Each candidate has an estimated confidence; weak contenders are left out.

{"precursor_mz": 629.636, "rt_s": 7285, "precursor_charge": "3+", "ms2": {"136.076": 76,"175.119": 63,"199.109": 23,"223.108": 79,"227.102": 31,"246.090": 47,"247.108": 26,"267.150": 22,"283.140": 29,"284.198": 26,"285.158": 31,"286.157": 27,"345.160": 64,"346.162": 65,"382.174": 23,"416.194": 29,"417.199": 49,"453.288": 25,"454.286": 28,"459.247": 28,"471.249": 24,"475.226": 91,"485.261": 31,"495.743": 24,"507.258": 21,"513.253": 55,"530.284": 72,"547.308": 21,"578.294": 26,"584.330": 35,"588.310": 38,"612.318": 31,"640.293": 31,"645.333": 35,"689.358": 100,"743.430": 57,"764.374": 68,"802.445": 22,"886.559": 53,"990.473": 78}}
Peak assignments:
| m/z | ion |
|---|---|
| 990.473 | y8 |
| 764.374 | y6 |
| 578.294 | y5 |
| 495.743 | y8++ |
| 507.258 | y4 |
Rank 1: ASPAAAEEAVPEWASC(+57.02)LK (prob. 60%); something unlisted (prob. 40%)
Precursor neutral mass: 1885.886 Da

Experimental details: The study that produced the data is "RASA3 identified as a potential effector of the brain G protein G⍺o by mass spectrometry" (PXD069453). Source organism: Mus musculus. Experimental condition: material: whole brain lysate immunoprecipitate; treatment: anti-Gαo IP, GTPγS; dose: 100 µM nucleotide; extract: gel plug in-gel tryptic digest. The protein sample was treated with trypsin for digestion. Acquisition details: instrument Q Exactive Plus, fragmentation HCD.